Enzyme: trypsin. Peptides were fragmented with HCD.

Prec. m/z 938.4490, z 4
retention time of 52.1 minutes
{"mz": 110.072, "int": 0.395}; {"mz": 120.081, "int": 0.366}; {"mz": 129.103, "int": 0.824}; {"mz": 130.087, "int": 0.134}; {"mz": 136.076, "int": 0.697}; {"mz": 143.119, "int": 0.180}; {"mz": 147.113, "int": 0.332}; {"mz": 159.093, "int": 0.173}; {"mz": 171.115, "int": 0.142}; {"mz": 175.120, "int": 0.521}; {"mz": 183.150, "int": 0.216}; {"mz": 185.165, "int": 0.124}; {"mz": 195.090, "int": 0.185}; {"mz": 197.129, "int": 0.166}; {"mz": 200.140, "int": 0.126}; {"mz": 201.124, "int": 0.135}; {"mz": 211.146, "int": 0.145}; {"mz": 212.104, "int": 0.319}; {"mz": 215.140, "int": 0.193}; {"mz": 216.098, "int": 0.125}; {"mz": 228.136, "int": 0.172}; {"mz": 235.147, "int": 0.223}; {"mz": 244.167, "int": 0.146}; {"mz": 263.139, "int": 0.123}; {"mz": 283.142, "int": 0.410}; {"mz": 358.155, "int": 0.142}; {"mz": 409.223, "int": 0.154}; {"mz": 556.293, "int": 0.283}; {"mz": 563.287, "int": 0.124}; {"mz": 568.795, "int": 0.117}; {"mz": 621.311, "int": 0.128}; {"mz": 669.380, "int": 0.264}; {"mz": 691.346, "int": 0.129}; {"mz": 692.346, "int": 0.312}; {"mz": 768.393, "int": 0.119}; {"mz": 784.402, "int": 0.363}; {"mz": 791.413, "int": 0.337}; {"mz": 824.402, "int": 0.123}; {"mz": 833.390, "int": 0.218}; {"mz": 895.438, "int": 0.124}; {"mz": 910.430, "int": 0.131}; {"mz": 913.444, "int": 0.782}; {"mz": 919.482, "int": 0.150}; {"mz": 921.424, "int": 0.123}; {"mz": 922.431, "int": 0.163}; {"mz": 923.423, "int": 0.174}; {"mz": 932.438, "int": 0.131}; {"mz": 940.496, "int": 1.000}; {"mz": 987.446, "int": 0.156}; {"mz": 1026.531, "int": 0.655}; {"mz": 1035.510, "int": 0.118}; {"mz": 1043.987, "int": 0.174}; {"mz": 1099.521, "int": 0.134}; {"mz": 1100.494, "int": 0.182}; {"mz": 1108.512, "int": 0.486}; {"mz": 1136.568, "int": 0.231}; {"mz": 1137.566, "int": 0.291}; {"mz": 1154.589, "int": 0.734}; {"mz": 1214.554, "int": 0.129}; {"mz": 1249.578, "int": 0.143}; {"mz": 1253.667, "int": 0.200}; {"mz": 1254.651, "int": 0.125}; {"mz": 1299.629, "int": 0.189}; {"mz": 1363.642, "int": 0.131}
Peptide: VYGSSHSSQFQEHKNEQIEPNAVQIEDIFSFR
Confidence in the match: 0.90
Alternative assignments: none close
Elemental formula: C165H244N46O55; Precursor mass error: -1.1 ppm; Cleavages seen: 14 of 31; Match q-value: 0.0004; Neutral mass: 3749.767 Da; Order not shown by the fragments: V1-Y2, G3-E16, P20-A22, S30-F31
Fragment annotation: 175.120 (y(1)), 409.223 (y(3)), 556.293 (y(4)), 669.380 (y(5)), 784.402 (y(6)), 913.444 (y(7)), 1026.531 (y(8)), 1154.589 (y(9)), 1253.667 (y(10)), 768.393 (y(13) 2+), 263.139 (b(2)), 923.423 (b(16) 2+), 987.446 (b(17) 2+), 1043.987 (b(18) 2+), 1108.512 (b(19) 2+), 1249.578 (b(22) 2+), 833.390 (b(22) 3+), 895.438 (y(7)-H2O), 1136.568 (y(9)-H2O), 1137.566 (y(9)-NH3), 568.795 (y(9)-H2O 2+), 824.402 (y(14)-NH3 2+), 1099.521 (b(19)-H2O 2+), 235.147 (a(2)), 143.119 (internal AV-CO), 171.115 (internal AV), 200.140 (internal VQ-CO), 212.104 (internal PN), 216.098 (internal SQ), 228.136 (internal VQ), 283.142 (internal PNA), 110.072 (imm(H)), 120.081 (imm(F)), 136.076 (imm(Y))